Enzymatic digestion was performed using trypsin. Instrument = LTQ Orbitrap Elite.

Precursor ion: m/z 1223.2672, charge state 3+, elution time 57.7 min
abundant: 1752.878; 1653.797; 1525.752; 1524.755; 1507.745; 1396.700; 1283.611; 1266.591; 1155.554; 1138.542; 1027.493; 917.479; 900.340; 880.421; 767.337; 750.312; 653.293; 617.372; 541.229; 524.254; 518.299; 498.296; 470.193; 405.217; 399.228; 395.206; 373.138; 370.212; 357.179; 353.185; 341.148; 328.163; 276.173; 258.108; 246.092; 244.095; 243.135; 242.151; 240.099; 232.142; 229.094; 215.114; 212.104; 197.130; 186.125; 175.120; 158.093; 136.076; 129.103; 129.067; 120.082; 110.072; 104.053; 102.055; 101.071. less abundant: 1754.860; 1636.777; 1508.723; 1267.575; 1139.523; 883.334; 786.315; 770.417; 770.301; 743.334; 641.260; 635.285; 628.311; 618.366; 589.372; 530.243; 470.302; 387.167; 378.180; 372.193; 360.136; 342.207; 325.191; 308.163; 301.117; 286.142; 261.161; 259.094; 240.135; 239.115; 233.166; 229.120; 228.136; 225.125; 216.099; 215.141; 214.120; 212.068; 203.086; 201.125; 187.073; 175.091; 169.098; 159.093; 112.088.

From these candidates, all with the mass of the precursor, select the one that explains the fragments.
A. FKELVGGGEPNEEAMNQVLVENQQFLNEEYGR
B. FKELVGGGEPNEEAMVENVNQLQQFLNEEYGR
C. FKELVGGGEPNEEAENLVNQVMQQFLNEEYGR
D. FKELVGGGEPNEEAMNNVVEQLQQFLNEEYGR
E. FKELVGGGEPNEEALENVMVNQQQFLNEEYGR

D, i.e. FKELVGGGEPNEEAMNNVVEQLQQFLNEEYGR. Matched b and y ion counts: 15 for A, 17 for B, 15 for C, 19 for D and 15 for E.

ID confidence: confident, 98%
Fragment ions: 395.21 y3; 1027.49 y8; 767.34 y6; 1283.61 y10; 120.08 imm F; 880.42 y7; 1155.55 y9; 341.15 internal EPN; 212.10 internal PN; 232.14 y2; 175.12 y1; 229.09 internal NN; 405.22 b3; 524.25 y4; 1653.80 y13; 470.19 internal EPNE; 244.10 internal NE; 276.17 b2; 1752.88 y14; 240.10 internal EQ-18; 1396.70 y11; 917.48 b9; 653.29 y5; 541.23 internal PNEEA; 243.14 internal EL; 617.37 b5; 357.18 internal VEQ; 101.07 imm Q; 518.30 b4; 373.14 internal NEE; 328.16 internal NNV; 1525.75 y12 M+1; 1524.76 y12; 158.09 y1-17; 136.08 imm Y; 399.23 internal ELVG; 1266.59 y10-17; 215.11 y2-17; 258.11 internal EQ; 242.15 internal QL; 104.05 imm M; 102.06 imm E; 750.31 y6-17; 370.21 internal QLQ; 246.09 internal MN; 186.13 internal NV-28; 187.07 internal GE; 214.12 internal NV; 378.18 y3-17; 301.12 internal GGGE; 360.14 internal MNN; 259.09 internal EE; 342.21 internal ELV; 112.09 imm R-17; 201.13 internal VE-28; 225.13 internal EL-18; 635.29 y5-18; 228.14 internal LN; 1636.78 y13-17; 175.09 internal AM-28; 233.17 internal FL-28; 229.12 internal VE; 770.42 b8-18; 470.30 internal KELV; 215.14 internal EL-28; 589.37 a5; 203.09 internal AM; 216.10 internal NE-28; 261.16 internal FL